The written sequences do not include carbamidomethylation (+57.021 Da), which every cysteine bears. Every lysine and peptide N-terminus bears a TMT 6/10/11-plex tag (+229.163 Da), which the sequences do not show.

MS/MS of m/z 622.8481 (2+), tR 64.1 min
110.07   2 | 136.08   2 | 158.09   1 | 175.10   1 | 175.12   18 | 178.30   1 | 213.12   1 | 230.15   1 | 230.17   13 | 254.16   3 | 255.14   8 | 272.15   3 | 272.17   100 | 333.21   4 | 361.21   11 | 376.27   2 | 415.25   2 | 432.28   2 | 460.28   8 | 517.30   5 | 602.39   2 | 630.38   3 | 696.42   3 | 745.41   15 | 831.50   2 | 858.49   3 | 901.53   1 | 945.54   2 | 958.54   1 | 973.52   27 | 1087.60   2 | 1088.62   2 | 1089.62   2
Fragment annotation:
175.12,y1 +R
272.17,y2 +P
361.21,b1 +M
460.28,b2 +V
517.30,b3 +G
630.38,b4 +L
745.41,b5 +D
858.49,b6 +I
973.52,b7 +D
158.09,y1-NH3
254.16,y2-H2O
255.14,y2-NH3
333.21,a1
432.28,a2
602.39,a4
230.17,tag ion
Call: MVGLDIDPR 99%
Modified residues: only the fixed ones; Matched intensity: 89%; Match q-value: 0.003; Source protein: 7SK snRNA methylphosphate capping enzyme (Mepce, Q8K3A9); Protein positions: 447-455; Protein's organism: Mus musculus; Neutral mass: 1243.682 Da; Stretches of unproven order: none

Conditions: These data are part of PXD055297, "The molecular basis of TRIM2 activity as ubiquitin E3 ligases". Species listed for the study: Homo sapiens and Mus musculus. Enzyme used for proteolysis: trypsin. Which fragmentation method? HCD.